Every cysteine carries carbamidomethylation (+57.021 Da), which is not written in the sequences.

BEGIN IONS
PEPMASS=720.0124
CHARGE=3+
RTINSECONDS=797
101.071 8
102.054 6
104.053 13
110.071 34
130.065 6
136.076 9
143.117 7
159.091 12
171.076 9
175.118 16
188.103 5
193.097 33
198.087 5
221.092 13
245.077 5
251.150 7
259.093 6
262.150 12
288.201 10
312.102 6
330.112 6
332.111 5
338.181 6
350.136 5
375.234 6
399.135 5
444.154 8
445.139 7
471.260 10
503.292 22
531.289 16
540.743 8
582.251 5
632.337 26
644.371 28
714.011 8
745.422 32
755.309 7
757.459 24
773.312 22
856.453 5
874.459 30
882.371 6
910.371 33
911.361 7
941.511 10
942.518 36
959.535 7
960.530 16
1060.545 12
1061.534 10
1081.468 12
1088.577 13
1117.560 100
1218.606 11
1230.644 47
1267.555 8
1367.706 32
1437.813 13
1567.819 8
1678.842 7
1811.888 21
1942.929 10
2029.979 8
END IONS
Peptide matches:
1. QSMDESLHLGWELEQISR (99%)
Calculated mass: 2157.0161 Da
Error: -0.3 ppm
Matched intensity: 64%
Precursor neutral mass: 2157.015 Da
Annotation: a1 (101.071), immonium E (102.054), immonium M (104.053), immonium H (110.071), immonium W (159.091), y1 (175.118), a2 (188.103), b2-H2O (198.087), internal DE (245.077), internal LH (251.150), y2 (262.150), b3-NH3 (330.112), internal SLH (338.181), y3 (375.234), b4-H2O (444.154), b4-NH3 (445.139), y4 (503.292), b10-H2O 2+ (540.743), y5 (632.337), p-H2O 3+ (714.011), y6 (745.422), b7-H2O (773.312), y7-H2O (856.453), y7 (874.459), b8-H2O (910.371), b8-NH3 (911.361), y8 (1060.545), b10-NH3 (1081.468), y9 (1117.560), y10 (1230.644), y11 (1367.706), y13 (1567.819), y14-H2O (1678.842), y15 (1811.888), y16 (1942.929), y17 (2029.979)

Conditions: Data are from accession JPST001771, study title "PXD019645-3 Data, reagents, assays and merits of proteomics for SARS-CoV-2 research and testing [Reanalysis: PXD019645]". Conditions of this sample: material: cells. The sample was digested using trypsin. What were the spectra measured on? Orbitrap Fusion Lumos.